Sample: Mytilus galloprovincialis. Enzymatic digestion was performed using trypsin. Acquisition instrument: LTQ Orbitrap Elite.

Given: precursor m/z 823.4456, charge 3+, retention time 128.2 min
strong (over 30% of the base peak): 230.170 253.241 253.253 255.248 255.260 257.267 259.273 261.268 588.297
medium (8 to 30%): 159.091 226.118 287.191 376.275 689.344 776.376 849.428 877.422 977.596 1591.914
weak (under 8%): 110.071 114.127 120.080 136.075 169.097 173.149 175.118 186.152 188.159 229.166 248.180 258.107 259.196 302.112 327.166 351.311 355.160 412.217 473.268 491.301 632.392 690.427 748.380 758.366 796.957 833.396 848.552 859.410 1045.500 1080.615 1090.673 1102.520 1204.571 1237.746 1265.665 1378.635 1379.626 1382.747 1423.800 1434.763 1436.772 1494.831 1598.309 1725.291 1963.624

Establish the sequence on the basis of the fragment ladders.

The neutral mass is 2467.315 Da for the 3+ precursor at m/z 823.4456.

From a start of water plus a proton (19.018), the y ions read from the C-terminal end:
y1 376.275: +357.257 = K(+229.16)
y2 491.301: +115.026 = D
y3 848.552: +357.251 = K(+229.16)
y4 977.596: +129.044 = E
y5 1090.673: +113.077 = L/I
y6 1237.746: +147.073 = F
y8 1423.800: +186.054 = a mass that would fit A + D, or E + G
y9 1494.831: +71.031 = A
Remainder from the last y ion to MH+: 973.49 = a gap, not read here

b series from the N-terminal end, starting value H+ (1.007):
b1 287.191: +286.184 = G with the terminal +229.16
b2 473.268: +186.077 = W
b3 588.297: +115.029 = D
b4 689.344: +101.047 = T
b5 776.376: +87.032 = S
b6 877.422: +101.046 = T
b8 1045.500: +168.078 = a mass that would fit A + P
b9 1102.520: +57.020 = G
b11 1378.635: +276.115 = a mass that would fit E + F

The complement of y 1494.831 lies 97.08 from b 877.422: P
The complement of y 1237.746 lies 129.06 from b 1102.520: E

Peptide: [+229.1629]-GWDTSTPAGEFIEK[+229.1629]DK[+229.1629] | calculated mass: 2467.320 Da. The steps do not tell L from I, so the letters chosen there are not shown by the ladders.

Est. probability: 0.99
Interpreted peaks: 120.080 (imm F), 159.091 (imm W), 226.118 (internal PAG), 230.170 (cleaved tag), 258.107 (internal AGE), 259.196 (a1), 287.191 (b1), 327.166 (internal TPAG), 355.160 (internal PAGE), 376.275 (y1), 473.268 (b2), 491.301 (y2), 588.297 (b3), 689.344 (b4), 748.380 (a5), 758.366 (b5-H2O), 776.376 (b5), 848.552 (y3), 849.428 (a6), 859.410 (b6-H2O), 877.422 (b6), 977.596 (y4), 1045.500 (b8), 1090.673 (y5), 1102.520 (b9), 1237.746 (y6), 1378.635 (b11), 1423.800 (y8), 1494.831 (y9), 1591.914 (y10)